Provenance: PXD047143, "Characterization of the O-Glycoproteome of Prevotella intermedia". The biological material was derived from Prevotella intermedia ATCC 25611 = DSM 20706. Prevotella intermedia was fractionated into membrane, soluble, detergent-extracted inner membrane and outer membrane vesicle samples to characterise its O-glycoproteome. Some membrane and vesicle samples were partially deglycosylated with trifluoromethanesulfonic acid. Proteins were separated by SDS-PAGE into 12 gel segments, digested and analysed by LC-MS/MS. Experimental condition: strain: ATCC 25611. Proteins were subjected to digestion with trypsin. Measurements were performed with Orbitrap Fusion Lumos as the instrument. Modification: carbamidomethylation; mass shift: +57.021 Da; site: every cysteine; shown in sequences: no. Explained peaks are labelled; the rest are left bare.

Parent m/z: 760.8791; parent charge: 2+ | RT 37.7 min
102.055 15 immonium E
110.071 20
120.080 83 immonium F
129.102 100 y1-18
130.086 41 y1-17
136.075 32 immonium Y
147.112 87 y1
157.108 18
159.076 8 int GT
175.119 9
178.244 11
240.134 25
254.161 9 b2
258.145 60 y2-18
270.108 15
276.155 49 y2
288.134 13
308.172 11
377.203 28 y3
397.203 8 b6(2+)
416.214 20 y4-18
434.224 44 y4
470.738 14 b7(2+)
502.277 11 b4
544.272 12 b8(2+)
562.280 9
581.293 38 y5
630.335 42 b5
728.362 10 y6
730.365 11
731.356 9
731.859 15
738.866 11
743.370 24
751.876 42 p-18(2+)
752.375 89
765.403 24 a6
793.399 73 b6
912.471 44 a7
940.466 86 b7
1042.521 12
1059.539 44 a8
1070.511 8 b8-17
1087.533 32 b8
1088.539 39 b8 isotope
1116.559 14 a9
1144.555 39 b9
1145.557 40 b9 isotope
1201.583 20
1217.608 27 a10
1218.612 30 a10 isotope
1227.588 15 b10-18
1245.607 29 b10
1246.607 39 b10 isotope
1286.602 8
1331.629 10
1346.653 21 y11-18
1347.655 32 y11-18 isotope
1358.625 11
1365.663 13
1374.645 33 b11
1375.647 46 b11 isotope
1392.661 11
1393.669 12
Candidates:
1. RPTFQYFFGTEK (confidence 99%)
Calculated monoisotopic mass: 1519.7460 Da; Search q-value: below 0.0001; Observed mass: 1519.744 Da; Residues whose order the peaks leave open: R1-P2, T3-F4